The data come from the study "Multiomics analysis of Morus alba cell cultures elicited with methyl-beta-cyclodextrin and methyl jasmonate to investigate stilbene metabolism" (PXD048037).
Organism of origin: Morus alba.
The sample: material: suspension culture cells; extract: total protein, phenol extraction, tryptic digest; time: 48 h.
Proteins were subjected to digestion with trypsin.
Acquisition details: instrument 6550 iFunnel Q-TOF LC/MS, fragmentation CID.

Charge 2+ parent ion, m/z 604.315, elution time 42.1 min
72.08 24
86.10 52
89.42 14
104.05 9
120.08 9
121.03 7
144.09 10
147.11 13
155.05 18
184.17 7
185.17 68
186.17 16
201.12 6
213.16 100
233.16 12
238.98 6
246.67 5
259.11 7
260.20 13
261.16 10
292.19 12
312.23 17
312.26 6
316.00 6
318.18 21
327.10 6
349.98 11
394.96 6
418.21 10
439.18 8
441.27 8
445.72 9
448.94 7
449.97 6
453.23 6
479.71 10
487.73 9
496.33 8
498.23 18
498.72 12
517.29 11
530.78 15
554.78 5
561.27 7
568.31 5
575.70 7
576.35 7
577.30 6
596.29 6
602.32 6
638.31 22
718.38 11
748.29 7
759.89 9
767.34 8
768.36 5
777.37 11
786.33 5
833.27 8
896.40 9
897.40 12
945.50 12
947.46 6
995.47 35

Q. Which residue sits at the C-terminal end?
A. K, that is, lysine.

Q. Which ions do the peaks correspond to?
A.
y1	147.11
y5	638.31
y6	767.34
y7	896.40
y8	995.47
y8++	498.23
y9++	554.78
b2	213.16
b3	312.23
b4	441.27
a2	185.17
imm V	72.08
imm L/I	86.10
imm F	120.08

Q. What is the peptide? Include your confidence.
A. VIVEEFDQTK
Estimated confidence: 0.99

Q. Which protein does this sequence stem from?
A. Probable glucan 1,3-alpha-glucosidase (L484_014725, W9QEK2, Morus notabilis), residues 121 to 130 (other genes whose proteins hold it: 1).

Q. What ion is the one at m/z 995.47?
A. mz=995.47; ion=y8; description=the last 8 residues (VEEFDQTK), charge 1+

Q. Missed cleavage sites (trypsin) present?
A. The peptide contains none.